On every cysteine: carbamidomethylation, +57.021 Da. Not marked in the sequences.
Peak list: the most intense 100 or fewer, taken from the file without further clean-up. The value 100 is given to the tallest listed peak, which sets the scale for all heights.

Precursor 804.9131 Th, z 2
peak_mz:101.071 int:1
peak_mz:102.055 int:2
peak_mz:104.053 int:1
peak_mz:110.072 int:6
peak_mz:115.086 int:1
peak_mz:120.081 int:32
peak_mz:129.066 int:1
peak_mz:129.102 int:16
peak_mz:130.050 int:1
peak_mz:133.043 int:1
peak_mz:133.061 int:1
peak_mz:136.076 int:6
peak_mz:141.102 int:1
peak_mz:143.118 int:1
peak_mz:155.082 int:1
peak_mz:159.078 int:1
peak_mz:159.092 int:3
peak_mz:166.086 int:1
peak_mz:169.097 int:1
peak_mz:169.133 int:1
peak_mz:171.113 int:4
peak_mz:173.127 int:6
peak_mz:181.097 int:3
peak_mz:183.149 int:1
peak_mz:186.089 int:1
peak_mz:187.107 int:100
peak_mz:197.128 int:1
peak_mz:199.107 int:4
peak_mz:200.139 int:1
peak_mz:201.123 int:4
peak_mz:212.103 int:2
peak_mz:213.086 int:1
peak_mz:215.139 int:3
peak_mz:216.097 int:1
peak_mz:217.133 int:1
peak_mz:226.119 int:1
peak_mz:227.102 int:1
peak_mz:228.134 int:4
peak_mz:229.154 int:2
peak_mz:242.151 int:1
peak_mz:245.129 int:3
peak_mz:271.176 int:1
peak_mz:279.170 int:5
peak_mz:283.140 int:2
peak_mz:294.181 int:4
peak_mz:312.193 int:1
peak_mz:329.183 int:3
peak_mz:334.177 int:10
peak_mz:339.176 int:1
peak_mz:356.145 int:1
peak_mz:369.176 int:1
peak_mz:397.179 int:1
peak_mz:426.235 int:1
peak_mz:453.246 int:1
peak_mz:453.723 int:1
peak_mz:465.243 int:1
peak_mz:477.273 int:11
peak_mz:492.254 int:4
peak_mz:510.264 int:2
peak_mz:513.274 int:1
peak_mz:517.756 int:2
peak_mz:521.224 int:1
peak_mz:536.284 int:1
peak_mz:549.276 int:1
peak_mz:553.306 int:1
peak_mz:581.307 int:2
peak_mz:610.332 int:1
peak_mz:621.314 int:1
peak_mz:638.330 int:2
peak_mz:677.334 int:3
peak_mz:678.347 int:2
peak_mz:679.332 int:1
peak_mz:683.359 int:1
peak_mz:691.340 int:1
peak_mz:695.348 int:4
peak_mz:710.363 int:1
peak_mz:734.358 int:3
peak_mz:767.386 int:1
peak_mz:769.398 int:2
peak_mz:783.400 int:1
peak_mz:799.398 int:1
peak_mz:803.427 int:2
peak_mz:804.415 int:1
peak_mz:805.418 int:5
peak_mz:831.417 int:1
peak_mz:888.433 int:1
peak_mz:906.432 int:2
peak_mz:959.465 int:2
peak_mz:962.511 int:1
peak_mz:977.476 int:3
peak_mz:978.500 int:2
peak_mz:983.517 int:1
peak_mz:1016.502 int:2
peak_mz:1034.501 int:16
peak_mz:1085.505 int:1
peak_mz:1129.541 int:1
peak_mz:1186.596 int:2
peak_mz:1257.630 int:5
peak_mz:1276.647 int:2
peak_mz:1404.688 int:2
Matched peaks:
* 187.107 = y2
* 334.177 = y3
* 129.066 = b2
* 186.089 = b3
* 283.140 = b4
* 397.179 = b6
* 510.264 = b7
* 695.348 = b10
* 906.432 = b13
* 977.476 = b14
* 1034.501 = b15
* 169.097 = y2-H2O
* 492.254 = b7-H2O
* 549.276 = b8-H2O
* 677.334 = b10-H2O
* 734.358 = b11-H2O
* 831.417 = b12-H2O
* 888.433 = b13-H2O
* 959.465 = b14-H2O
* 1016.502 = b15-H2O
* 1186.596 = b17-H2O
* 1257.630 = b18-H2O
* 1404.688 = b19-H2O
* 101.071 = a2
* 143.118 = GL-CO internal
* 155.082 = GP internal
* 171.113 = GL internal
* 212.103 = GPG internal
* 217.133 = FP-CO internal
* 226.119 = AGP internal
* 228.134 = GGL internal
* 242.151 = AGL internal
* 245.129 = FP internal
* 453.246 = PGAGLG internal
* 120.081 = Imm-F
Interpretation: GAGPGGLGGAGPGAGLGAFPA
Confidence: secure, 99%
Formula: C71H109N21O22
Share of listed intensity explained: 61%
Bonds covered: 11 of 20
Neutral mass: 1607.812 Da
Order not shown by the fragments: G1-A2, G8-A10, G11-G13, L16-A18, P20-A21

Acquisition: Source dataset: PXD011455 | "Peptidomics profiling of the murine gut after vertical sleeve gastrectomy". Sampled organism(s): Mus musculus. Sample conditions: extract: 80% acetonitrile supernatant, HLB solid phase extraction, reduced and alkylated peptides. Digestion: none; peptides measured without protease treatment. Instrument for these spectra: Q Exactive.